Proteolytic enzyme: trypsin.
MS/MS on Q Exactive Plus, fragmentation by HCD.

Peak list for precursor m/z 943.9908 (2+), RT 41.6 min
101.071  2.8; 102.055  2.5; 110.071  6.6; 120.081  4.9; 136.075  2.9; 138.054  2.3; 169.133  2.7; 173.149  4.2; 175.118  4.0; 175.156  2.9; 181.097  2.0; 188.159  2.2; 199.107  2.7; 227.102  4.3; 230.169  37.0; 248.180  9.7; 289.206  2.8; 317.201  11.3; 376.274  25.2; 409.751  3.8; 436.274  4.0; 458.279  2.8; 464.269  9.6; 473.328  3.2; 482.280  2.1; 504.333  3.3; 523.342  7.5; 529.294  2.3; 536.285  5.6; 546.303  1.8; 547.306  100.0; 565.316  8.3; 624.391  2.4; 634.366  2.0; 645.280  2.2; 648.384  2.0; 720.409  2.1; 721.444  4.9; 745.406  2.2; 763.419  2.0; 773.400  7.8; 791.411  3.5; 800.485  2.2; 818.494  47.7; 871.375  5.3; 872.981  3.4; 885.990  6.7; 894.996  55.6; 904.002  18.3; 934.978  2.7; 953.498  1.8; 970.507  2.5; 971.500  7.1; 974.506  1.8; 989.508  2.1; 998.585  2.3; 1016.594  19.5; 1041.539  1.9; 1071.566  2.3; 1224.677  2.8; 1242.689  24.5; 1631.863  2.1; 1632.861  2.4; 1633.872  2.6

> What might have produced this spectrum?
(+229.16)-SFT(+79.97)PEPTPPTFK(+229.16) - very strong

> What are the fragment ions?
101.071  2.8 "unknown"; 102.055  2.5 "Imm-E"; 110.071  6.6 "unknown"; 120.081  4.9 "Imm-F"; 136.075  2.9 "unknown"; 138.054  2.3 "unknown"; 169.133  2.7 "unknown"; 173.149  4.2 "unknown"; 175.118  4.0 "unknown"; 175.156  2.9 "unknown"; 181.097  2.0 "int. PT-H2O"; 188.159  2.2 "unknown"; 199.107  2.7 "int. PT"; 227.102  4.3 "int. PE"; 230.169  37.0 "whole tag"; 248.180  9.7 "unknown"; 289.206  2.8 "a1"; 317.201  11.3 "b1"; 376.274  25.2 "y1"; 409.751  3.8 "unknown"; 436.274  4.0 "a2"; 458.279  2.8 "unknown"; 464.269  9.6 "b2"; 473.328  3.2 "unknown"; 482.280  2.1 "unknown"; 504.333  3.3 "unknown"; 523.342  7.5 "y2"; 529.294  2.3 "unknown"; 536.285  5.6 "unknown"; 546.303  1.8 "unknown"; 547.306  100.0 "b3-H3PO4"; 565.316  8.3 "unknown"; 624.391  2.4 "y3"; 634.366  2.0 "unknown"; 645.280  2.2 "b3"; 648.384  2.0 "unknown"; 720.409  2.1 "unknown"; 721.444  4.9 "y4"; 745.406  2.2 "unknown"; 763.419  2.0 "unknown"; 773.400  7.8 "b5-H3PO4"; 791.411  3.5 "unknown"; 800.485  2.2 "y5-H2O"; 818.494  47.7 "y5"; 871.375  5.3 "b5"; 872.981  3.4 "unknown"; 885.990  6.7 "unknown"; 894.996  55.6 "precursor-H3PO4^2"; 904.002  18.3 "unknown"; 934.978  2.7 "precursor-H2O^2"; 953.498  1.8 "unknown"; 970.507  2.5 "unknown"; 971.500  7.1 "b7-H3PO4"; 974.506  1.8 "unknown"; 989.508  2.1 "unknown"; 998.585  2.3 "y7-H2O"; 1016.594  19.5 "y7"; 1041.539  1.9 "unknown"; 1071.566  2.3 "unknown"; 1224.677  2.8 "y9-H2O"; 1242.689  24.5 "y9"; 1631.863  2.1 "unknown"; 1632.861  2.4 "unknown"; 1633.872  2.6 "unknown"

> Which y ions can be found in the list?
y1, y2, y3, y4, y5, y7 and y9.

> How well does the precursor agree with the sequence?
The m/z should be 943.9889 in theory, so the error is +2.0 ppm.